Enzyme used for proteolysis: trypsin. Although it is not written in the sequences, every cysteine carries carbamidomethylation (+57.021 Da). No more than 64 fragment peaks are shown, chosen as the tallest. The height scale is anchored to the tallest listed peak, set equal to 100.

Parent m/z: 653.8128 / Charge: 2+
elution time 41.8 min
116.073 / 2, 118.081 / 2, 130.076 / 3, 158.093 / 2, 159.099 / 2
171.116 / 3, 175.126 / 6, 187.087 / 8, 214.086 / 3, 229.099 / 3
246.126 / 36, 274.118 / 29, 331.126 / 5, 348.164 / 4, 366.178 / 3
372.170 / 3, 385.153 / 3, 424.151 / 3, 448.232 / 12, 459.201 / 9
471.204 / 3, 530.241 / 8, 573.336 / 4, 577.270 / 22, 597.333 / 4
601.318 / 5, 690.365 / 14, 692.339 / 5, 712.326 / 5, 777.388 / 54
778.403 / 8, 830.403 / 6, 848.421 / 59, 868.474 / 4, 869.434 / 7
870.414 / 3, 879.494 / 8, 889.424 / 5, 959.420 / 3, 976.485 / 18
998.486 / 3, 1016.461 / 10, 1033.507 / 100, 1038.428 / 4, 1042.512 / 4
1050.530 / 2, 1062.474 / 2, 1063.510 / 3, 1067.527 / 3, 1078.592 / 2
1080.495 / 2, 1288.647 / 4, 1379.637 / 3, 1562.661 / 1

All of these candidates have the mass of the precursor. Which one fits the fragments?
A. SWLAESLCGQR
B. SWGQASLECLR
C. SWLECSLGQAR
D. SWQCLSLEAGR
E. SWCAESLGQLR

SWGQASLECLR, candidate B. A count of matched b and y ions gives 2 for A, 10 for B, 2 for C, 2 for D and 2 for E.

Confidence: 99%
Identified fragments: y9 1033.507, y7 848.421, y6 777.388, a2 246.126, b2 274.118, y4 577.270, y8 976.485, y5 690.365, y3 448.232, y9-17 1016.461, b4 459.201, b5 530.241, y6 isotope 778.403, y7-18 830.403, b7-18 712.326, internal WGQ 372.170, y1-17 158.093